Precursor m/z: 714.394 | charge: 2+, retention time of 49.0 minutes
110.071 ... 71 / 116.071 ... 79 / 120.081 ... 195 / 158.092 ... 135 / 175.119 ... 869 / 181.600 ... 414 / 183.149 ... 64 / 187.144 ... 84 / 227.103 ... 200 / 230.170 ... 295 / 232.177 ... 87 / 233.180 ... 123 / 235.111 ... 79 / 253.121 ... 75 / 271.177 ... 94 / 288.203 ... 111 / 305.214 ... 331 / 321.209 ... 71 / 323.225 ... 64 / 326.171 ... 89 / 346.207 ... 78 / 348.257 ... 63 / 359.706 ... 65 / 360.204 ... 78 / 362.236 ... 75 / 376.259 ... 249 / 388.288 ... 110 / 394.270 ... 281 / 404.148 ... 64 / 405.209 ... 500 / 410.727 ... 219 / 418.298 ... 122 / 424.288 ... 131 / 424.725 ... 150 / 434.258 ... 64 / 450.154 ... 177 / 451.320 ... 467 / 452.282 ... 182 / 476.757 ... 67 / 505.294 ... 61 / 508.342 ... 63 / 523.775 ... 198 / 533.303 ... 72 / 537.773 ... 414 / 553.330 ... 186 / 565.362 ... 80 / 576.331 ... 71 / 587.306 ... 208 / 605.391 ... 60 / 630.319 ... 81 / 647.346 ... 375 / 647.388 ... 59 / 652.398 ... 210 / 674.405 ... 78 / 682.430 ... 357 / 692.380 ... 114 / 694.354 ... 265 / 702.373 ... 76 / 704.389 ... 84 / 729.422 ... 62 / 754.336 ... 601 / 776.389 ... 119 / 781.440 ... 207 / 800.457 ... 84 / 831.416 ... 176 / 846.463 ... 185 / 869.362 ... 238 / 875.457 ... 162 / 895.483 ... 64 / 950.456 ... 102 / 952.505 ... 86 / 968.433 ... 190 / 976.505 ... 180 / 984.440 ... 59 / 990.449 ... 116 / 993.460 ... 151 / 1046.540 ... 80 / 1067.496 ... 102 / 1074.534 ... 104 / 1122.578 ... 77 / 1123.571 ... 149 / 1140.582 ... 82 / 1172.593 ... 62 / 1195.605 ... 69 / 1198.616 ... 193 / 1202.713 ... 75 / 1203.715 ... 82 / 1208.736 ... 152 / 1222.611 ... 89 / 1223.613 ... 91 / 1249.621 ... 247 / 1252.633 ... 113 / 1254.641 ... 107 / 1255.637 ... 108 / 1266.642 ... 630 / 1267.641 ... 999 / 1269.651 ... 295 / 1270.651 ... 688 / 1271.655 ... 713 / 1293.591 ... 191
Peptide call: (+304.21)-FTVENGSTIR
Match probability: 0.99
Mods: a TMTpro tag on the N-terminus
Formula: C56[13C]7H103N15[15N]2O20
Bonds covered: 8 of 9
From protein: Kynurenine/alpha-aminoadipate aminotransferase, mitochondrial (Aadat, Q9WVM8)
Location: 53-62
Observed mass: 1426.773 Da
Cleavage: one end was not made by the enzyme
What each peak is:
m/z 175.119: y1
m/z 647.346: y6
m/z 305.214: cleaved tag
m/z 652.398: b3
m/z 781.440: b4
m/z 120.081: imm(F)
m/z 553.330: b2
m/z 452.282: b1
m/z 976.505: y9
m/z 875.457: y8
m/z 158.092: y1-NH3
m/z 424.288: a1
m/z 776.389: y7
m/z 288.203: y2
m/z 271.177: y2-NH3
m/z 952.505: b6
m/z 1140.582: b8
m/z 630.319: y6-NH3
m/z 1122.578: b8-H2O
m/z 533.303: y5
m/z 895.483: b5

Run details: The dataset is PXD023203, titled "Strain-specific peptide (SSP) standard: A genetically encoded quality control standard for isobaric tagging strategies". Sample: Mus musculus. Mouse liver proteins digested with trypsin, peptides labelled with TMTpro 16-plex, pooled 1:1 across channels, C18 SPE; Orbitrap Eclipse LC-MS with hrMS2, SPS-MS3 or RTS-MS3 acquisition, with or without FAIMS. Conditions of this sample: material: liver; mixed channels: liver from 8 mouse strains (129S1/SvImJ, A/J, C57BL/6J, CAST/EiJ, NOD/ShiLtJ, NZO/HlLtJ, PWK/PhJ, WSB/EiJ). Enzyme used for proteolysis: trypsin. Instrument used: Orbitrap Eclipse. Fragmentation used: HCD.